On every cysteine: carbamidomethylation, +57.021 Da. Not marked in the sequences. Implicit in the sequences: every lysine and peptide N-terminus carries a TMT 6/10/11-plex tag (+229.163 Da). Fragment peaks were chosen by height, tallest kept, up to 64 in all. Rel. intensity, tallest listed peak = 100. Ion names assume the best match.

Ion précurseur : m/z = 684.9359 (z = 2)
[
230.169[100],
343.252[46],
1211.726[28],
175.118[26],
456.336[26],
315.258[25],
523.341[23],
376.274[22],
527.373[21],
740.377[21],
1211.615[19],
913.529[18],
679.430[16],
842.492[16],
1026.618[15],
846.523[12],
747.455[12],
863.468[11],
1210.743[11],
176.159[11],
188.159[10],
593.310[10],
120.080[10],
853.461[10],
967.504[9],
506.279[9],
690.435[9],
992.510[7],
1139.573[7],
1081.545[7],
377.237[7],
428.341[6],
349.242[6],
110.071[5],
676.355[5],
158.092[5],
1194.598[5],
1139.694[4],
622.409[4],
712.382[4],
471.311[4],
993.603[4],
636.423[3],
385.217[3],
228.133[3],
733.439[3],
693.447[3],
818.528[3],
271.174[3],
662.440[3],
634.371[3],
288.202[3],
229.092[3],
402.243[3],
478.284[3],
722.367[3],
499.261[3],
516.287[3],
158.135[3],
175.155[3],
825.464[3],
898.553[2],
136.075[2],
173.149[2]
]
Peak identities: 376.274 is y1+ +K, 523.341 is y2+ +F, 622.409 is y3+ +V, 679.430 is y4+ +G, 842.492 is y5+ +Y, 913.529 is y6+ +A, 1026.618 is y7+ +I, 343.252 is b1+ +L, 456.336 is b2+ +I, 527.373 is b3+ +A, 690.435 is b4+ +Y, 747.455 is b5+ +G, 846.523 is b6+ +V, 825.464 is y5-NH3+, 315.258 is a1+, 428.341 is a2+, 662.440 is a4+, 818.528 is a6+, 120.080 is imm F, 136.075 is imm Y, 230.169 is intact tag
Best match: LIAYGVFK
Confidence: 0.99
PTMs: only the fixed ones
Chemical formula: C62[13C]8H111N11[15N]2O14
Error: -0.7 ppm
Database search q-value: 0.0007
Neutral mass: 1367.857 Da

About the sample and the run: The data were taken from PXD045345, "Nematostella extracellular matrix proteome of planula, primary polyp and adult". Organism(s): Nematostella vectensis. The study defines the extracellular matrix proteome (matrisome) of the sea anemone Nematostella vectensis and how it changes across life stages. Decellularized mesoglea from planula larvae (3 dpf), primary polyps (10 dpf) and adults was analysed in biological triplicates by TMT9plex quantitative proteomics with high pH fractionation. Recorded for this sample: material: decellularized mesoglea (extracellular matrix). Enzymatic digestion was performed using trypsin. Mass spectrometer: Q Exactive.